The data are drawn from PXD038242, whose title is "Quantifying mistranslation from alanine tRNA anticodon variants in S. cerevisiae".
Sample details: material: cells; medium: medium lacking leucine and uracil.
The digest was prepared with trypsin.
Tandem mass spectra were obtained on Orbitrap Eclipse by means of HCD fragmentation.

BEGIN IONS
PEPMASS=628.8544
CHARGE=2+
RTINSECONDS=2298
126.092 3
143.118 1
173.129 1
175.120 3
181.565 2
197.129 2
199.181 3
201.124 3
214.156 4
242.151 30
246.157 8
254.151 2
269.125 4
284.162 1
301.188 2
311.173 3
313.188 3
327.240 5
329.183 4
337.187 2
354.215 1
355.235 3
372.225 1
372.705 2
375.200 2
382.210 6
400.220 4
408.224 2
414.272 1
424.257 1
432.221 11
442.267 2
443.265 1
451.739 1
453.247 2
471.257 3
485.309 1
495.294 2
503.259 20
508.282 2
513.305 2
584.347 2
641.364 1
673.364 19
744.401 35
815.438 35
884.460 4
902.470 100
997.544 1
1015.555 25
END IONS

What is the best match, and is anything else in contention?
AGIISAAK(ac)AGEAR
Confidence: confident, 99%

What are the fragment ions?
y1 (175.120) | y2 (246.157) | y3 (375.200) | y4 (432.221) | y5 (503.259) | y6 (673.364) | y6^2 (337.187) | y7 (744.401) | y7^2 (372.705) | y8 (815.438) | y8^2 (408.224) | y9 (902.470) | y9^2 (451.739) | y10 (1015.555) | y10^2 (508.282) | b3 (242.151) | b4 (355.235) | b5 (442.267) | b6 (513.305) | b7 (584.347) | y9-H2O (884.460) | y10-H2O (997.544) | b5-H2O (424.257) | b6-H2O (495.294) | a3 (214.156) | a4 (327.240) | a5 (414.272) | a6 (485.309) | int. IS-CO (173.129) | int. IS (201.124) | int. AAK(ac) (313.188) | int. SAAK(ac) (400.220) | immonium K(ac)-NH3 (126.092) | immonium K(ac) (143.118)

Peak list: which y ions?
y1, y2, y3, y4, y5, y6, y7, y8, y9 and y10.